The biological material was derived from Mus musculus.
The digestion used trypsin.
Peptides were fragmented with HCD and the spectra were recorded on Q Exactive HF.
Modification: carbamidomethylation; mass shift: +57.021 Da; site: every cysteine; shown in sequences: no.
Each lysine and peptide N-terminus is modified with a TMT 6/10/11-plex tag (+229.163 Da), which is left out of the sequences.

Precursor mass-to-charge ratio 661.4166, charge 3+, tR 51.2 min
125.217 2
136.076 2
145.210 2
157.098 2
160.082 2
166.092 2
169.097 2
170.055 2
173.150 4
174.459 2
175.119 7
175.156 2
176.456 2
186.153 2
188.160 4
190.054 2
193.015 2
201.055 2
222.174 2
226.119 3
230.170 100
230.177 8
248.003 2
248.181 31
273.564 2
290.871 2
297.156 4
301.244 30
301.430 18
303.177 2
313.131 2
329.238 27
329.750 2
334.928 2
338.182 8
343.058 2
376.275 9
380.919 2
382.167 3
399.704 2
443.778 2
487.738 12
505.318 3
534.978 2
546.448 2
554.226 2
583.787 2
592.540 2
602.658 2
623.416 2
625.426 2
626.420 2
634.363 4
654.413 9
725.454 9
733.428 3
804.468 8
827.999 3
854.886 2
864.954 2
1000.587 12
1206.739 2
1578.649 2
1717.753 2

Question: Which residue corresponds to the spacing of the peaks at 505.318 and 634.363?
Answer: Taking the difference yields 129.045, in agreement with glutamate (E), residue mass 129.043.

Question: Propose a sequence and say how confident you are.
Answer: VPQAKPVAVEEK [99%]

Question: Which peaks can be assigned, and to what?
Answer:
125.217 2 ?
136.076 2 ?
145.210 2 ?
157.098 2 ?
160.082 2 ?
166.092 2 ?
169.097 2 ?
170.055 2 ?
173.150 4 ?
174.459 2 ?
175.119 7 ?
175.156 2 ?
176.456 2 ?
186.153 2 ?
188.160 4 ?
190.054 2 ?
193.015 2 ?
201.055 2 ?
222.174 2 ?
226.119 3 ?
230.170 100 cleaved tag
230.177 8 ?
248.003 2 ?
248.181 31 ?
273.564 2 ?
290.871 2 ?
297.156 4 internal PQA
301.244 30 a1
301.430 18 ?
303.177 2 ?
313.131 2 ?
329.238 27 b1
329.750 2 ?
334.928 2 ?
338.182 8 ?
343.058 2 ?
376.275 9 y1
380.919 2 ?
382.167 3 ?
399.704 2 ?
443.778 2 ?
487.738 12 ?
505.318 3 y2
534.978 2 ?
546.448 2 ?
554.226 2 ?
583.787 2 ?
592.540 2 ?
602.658 2 ?
623.416 2 ?
625.426 2 internal AKPV
626.420 2 ?
634.363 4 y3
654.413 9 internal PQAK
725.454 9 ?
733.428 3 y4
804.468 8 y5
827.999 3 ?
854.886 2 ?
864.954 2 ?
1000.587 12 y7
1206.739 2 ?
1578.649 2 ?
1717.753 2 ?

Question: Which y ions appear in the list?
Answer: y1, y2, y3, y4, y5 and y7.